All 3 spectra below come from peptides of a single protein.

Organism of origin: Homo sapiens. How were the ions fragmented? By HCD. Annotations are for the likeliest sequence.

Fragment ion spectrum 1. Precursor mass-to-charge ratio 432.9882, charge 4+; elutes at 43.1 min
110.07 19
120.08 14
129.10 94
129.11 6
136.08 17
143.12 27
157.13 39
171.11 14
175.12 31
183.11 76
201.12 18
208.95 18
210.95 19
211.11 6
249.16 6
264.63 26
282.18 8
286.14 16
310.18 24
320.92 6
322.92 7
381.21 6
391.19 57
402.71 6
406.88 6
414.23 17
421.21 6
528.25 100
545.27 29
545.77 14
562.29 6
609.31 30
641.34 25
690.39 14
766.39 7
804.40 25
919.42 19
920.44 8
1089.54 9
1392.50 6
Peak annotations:
175.12 → y1
391.19 → y3
528.25 → y4
264.63 → y4^2
641.34 → y5
804.40 → y6
402.71 → y6^2
919.42 → y7
1089.54 → y9
545.27 → y9^2
609.31 → y10^2
129.11 → a1
143.12 → int. GL-28
171.11 → int. GL
286.14 → int. GLD
414.23 → int. KGLD
110.07 → imm(H)
136.08 → imm(Y)
ID: REILKGLDYLHSER
Est. probability: 0.90

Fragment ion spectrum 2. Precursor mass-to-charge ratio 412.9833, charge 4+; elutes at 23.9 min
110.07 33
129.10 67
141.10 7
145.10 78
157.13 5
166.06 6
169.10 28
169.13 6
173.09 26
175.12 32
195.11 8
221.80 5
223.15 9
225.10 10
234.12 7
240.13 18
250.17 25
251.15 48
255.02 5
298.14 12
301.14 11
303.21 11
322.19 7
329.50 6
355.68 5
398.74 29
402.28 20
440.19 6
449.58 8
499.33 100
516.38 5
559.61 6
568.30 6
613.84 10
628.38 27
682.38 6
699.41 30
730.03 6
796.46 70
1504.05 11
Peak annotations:
175.12 → y1
303.21 → y2
402.28 → y3
499.33 → y4
250.17 → y4^2
628.38 → y5
699.41 → y6
796.46 → y7
398.74 → y7^2
613.84 → y11^2
682.38 → y12^2
173.09 → b2
145.10 → a2
141.10 → int. PA-28
169.10 → int. PA
223.15 → int. LH-28
225.10 → int. HS
251.15 → int. LH
298.14 → int. PAE
322.19 → int. ALH
440.19 → int. HSSQ
110.07 → imm(H)
ID: TALHSSQKPAEPVKR
Est. probability: 0.99

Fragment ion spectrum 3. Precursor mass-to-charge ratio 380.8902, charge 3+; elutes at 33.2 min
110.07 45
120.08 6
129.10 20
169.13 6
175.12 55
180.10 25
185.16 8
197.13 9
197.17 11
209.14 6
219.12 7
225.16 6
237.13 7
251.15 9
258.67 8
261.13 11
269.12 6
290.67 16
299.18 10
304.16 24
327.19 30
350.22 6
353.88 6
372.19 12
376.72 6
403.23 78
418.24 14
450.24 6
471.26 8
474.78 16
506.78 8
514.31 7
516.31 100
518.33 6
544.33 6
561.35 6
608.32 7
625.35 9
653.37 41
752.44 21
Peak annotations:
175.12 → y1
304.16 → y2
403.23 → y3
516.31 → y4
653.37 → y5
327.19 → y5^2
752.44 → y6
376.72 → y6^2
450.24 → y7^2
506.78 → y8^2
625.35 → b5
418.24 → y7-64^2
474.78 → y8-64^2
225.16 → b2-17
372.19 → b3-17
471.26 → b4-17
561.35 → b5-64
608.32 → b5-17
209.14 → int. VH-28
237.13 → int. VH
251.15 → int. HL
261.13 → int. LM[+15.9949]
350.22 → int. VHL
110.07 → imm(H)
ID: KLM[+15.9949]VHLVER
Est. probability: 0.99

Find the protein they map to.
Serine/threonine-protein kinase 25 (STK25, O00506).

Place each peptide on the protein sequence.
REILKGLDYLHSER (122-135), TALHSSQKPAEPVKR (337-351), KLMVHLVER (403-411).

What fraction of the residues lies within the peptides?
A total of 38 of 426 residues (9%).